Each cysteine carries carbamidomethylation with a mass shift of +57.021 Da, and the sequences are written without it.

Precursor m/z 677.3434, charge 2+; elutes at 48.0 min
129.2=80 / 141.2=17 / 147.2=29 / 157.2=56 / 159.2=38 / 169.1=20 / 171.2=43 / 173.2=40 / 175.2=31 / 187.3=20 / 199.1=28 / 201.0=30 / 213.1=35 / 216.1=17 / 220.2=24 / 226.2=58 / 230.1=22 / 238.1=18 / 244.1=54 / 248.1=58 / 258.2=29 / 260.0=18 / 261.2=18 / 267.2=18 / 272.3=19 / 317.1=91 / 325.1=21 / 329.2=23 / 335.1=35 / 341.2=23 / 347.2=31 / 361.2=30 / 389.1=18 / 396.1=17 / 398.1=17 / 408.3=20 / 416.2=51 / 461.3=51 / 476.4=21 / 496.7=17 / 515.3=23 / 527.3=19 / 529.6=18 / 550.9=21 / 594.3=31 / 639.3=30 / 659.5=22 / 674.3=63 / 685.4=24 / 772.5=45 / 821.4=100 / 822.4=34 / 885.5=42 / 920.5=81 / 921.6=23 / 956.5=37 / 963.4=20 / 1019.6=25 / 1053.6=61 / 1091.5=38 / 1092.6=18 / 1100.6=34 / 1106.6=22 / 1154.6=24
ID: SCSVVFGGVNSIK 0.99
Calculated monoisotopic mass: 1352.6758 Da
Mass error: -2.6 ppm
Matched intensity: 41%
From protein: Zinc finger protein 687 (ZNF687, Q8N1G0)
Taxon: Homo sapiens
Precursor neutral mass: 1352.672 Da
Assigned peaks:
* 821.4 = y8
* 317.1 = b3-18
* 920.5 = y9
* 129.2 = y1-18
* 674.3 = y7
* 248.1 = b2
* 416.2 = b4-18
* 461.3 = y4
* 335.1 = b3
* 822.4 = y8 isotope
* 347.2 = y3
* 147.2 = y1
* 1019.6 = y10
* 220.2 = a2
* 329.2 = y3-18
* 921.6 = y9 isotope
* 515.3 = b5-18
* 1106.6 = y11
* 230.1 = b2-18
* 260.0 = y2

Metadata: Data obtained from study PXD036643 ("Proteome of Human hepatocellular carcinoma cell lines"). The specimen is from Homo sapiens. Cells lysed in T-PER with sonication, FASP trypsin digestion, high-pH reversed-phase tip fractionation into six fractions; nanoLC C18 80-min gradient on Orbitrap Fusion Lumos, DDA with HCD and ion-trap MS2. Proteolysis: trypsin. Fragmentation technique: HCD. Fragment m/z values are accurate only to about 0.5.